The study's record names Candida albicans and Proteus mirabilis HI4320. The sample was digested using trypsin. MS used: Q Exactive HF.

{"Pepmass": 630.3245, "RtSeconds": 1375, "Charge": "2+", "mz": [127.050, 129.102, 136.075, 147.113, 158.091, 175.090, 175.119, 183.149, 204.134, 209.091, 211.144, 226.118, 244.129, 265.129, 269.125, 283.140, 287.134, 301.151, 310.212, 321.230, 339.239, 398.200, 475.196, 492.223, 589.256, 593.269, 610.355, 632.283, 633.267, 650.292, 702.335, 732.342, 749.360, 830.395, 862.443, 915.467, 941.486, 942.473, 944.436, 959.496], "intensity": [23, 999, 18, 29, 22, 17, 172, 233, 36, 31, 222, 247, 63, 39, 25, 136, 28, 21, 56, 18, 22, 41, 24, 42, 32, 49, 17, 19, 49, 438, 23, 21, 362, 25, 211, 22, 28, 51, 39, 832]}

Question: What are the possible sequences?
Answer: GDKPLVGTGMER
Confidence in the match: near certain, 99%

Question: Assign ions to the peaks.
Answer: 175.119 y1, 492.223 y4, 593.269 y5, 650.292 y6, 749.360 y7, 862.443 y8, 959.496 y9, 301.151 b3, 398.200 b4, 610.355 b6, 158.091 y1-NH3, 287.134 y2-NH3, 475.196 y4-NH3, 632.283 y6-H2O, 633.267 y6-NH3, 941.486 y9-H2O, 942.473 y9-NH3, 283.140 b3-H2O, 183.149 internal-PL-CO, 211.144 internal-PL, 244.129 internal-DK, 310.212 internal-PLV, 339.239 internal-KPL
Looks chimeric with: SRDTELQNLGK (2+, m/z 630.83): 147.113 y1, 204.134 y2, 589.256 b5, 702.335 b6, 830.395 b7, 944.436 b8